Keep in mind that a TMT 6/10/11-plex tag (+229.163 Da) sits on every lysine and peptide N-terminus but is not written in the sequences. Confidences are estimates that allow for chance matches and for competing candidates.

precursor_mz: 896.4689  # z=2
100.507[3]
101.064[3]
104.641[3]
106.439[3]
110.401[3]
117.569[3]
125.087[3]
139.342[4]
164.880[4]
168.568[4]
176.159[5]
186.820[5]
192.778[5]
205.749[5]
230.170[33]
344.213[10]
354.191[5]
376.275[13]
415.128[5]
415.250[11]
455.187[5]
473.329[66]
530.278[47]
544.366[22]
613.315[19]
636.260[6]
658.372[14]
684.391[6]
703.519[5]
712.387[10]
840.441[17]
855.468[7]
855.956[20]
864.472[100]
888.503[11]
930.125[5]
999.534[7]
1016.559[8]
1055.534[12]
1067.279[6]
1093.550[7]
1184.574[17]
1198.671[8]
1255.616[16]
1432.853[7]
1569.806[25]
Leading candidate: NADM[Oxidation]VQSQEAPK
P(correct): 0.99
Mods: oxidation on M4
Chemical formula: C69[13C]8H128N18[15N]2O26S
Theoretical neutral mass: 1790.9238 Da
Precursor error: -0.3 ppm
Matched intensity: 71%
Backbone bonds with an ion: 8 of 11
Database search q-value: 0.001
Precursor neutral mass: 1790.923 Da
Residues the ladder does not order: M4-V5, S7-E9
Peak assignments: 230.170: cleaved tag, 344.213: b1, 376.275: y1, 415.250: b2, 473.329: y2, 530.278: b3, 544.366: y3, 613.315: b4-64, 712.387: b5-64, 840.441: b6-64, 864.472: prec-64^2, 888.503: y6, 999.534: y7-17, 1016.559: y7, 1055.534: b8-64, 1184.574: b9-64, 1198.671: y9-64, 1255.616: b10-64

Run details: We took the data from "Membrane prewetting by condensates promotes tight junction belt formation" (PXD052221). The analysed material came from Canis lupus familiaris. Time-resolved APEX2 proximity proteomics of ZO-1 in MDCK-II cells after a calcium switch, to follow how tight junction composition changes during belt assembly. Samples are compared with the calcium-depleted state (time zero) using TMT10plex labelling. Sample conditions: strain: MDCK-II. The proteins were cleaved with trypsin. Run on Orbitrap Fusion Lumos.